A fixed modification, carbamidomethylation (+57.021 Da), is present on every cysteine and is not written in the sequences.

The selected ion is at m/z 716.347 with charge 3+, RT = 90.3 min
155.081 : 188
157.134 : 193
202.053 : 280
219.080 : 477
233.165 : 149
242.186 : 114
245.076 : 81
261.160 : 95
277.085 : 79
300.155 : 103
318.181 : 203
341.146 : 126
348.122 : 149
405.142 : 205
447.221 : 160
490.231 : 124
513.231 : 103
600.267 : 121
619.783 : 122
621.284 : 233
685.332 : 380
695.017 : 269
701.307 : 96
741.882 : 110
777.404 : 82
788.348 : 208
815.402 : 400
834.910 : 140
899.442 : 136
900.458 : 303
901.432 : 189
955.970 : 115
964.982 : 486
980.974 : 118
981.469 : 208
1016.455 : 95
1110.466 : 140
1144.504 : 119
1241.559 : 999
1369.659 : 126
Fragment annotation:
y4	513.231
y5	600.267
y6	701.307
y7	788.348
y8	901.432
y9	1016.455
y11	1144.504
y12	1241.559
y12++	621.284
y13	1369.659
y13++	685.332
y14++	741.882
y15++	815.402
y17++	900.458
y18++	964.982
b2	219.080
b3	348.122
b4	405.142
y18-H2O++	955.970
b2-CH4SO	155.081
b4-CH4SO	341.146
p-CH4SO+++	695.017
int(IF-CO)	233.165
int(IK)	242.186
int(DE)	245.076
int(IF)	261.160
int(M[Oxidation]E)	277.085
int(EGI)	300.155
int(GIF)	318.181
int(EGIF)	447.221
Candidates, best first:
#1 AM[Oxidation]EGIFIKPGADLSTSHDEL	0.99
Modifications: oxidation on M2
Monoisotopic mass: 2146.0252 Da
Backbone bonds with an ion: 14 of 19
Measured neutral mass: 2146.019 Da

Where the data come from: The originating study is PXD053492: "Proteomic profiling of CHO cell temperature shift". Sample source (organism): Cricetulus griseus. Sample details: strain: CHO-K1 (monoclonal antibody producing); material: cells; medium: SFM-II; treatment: 37 °C (no shift). Digestion was done with trypsin. Instrument and fragmentation method: Orbitrap Eclipse, HCD.